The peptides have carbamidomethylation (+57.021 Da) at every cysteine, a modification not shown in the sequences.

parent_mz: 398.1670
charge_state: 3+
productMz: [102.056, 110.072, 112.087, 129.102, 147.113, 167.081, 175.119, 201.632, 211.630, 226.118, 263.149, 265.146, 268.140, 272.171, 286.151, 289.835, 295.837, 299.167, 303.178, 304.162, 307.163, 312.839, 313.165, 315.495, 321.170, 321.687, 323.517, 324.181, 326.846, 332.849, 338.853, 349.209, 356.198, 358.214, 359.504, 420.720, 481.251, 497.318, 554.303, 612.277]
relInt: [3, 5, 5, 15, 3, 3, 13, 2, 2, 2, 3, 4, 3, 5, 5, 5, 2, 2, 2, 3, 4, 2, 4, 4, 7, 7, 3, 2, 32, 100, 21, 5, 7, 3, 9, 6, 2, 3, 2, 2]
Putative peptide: no peptide assigned
Neutral mass: 1191.479 Da

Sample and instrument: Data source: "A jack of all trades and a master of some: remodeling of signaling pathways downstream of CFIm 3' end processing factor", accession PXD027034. Source organism: Homo sapiens. Acquisition was done on Q Exactive HF.